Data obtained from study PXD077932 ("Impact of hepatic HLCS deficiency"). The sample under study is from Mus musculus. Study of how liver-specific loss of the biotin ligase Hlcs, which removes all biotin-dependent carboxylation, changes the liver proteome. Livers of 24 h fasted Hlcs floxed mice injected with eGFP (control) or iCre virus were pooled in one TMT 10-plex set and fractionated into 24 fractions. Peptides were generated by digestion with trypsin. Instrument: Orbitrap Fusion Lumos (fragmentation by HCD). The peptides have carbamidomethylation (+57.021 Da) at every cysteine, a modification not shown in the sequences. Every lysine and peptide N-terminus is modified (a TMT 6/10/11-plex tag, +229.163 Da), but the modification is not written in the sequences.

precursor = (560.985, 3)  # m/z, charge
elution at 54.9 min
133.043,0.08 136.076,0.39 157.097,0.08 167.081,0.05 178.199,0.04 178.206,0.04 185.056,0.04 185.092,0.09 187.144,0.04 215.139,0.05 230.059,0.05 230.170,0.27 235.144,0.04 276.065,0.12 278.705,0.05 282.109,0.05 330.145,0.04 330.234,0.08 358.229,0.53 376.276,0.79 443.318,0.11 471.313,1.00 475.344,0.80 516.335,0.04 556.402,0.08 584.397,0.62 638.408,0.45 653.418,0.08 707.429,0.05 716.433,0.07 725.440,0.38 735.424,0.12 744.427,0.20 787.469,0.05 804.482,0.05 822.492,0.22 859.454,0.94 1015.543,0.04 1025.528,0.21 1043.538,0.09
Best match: QLICDPSYVK
Assignment confidence: 99%
Calculated monoisotopic mass: 1679.9322 Da
Bonds covered: 9 of 9
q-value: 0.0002
Protein match: Rab GDP dissociation inhibitor beta (Gdi2, Q61598)
Observed mass: 1679.933 Da
Order not fixed by the main ion series: none
Fragment assignments: 133.043 [Imm-C(cam)]; 136.076 [Imm-Y]; 157.097 [internal PS-CO]; 167.081 [internal PS-H2O]; 185.092 [internal PS]; 230.170 [tag ion]; 276.065 [internal CD]; 330.234 [a1]; 358.229 [b1]; 376.276 [y1]; 443.318 [a2]; 471.313 [b2]; 475.344 [y2]; 556.402 [a3]; 584.397 [b3]; 638.408 [y3]; 707.429 [y4-H2O]; 716.433 [a4]; 725.440 [y4]; 744.427 [b4]; 804.482 [y5-H2O]; 822.492 [y5]; 859.454 [b5]; 1015.543 [a7]; 1025.528 [b7-H2O]; 1043.538 [b7]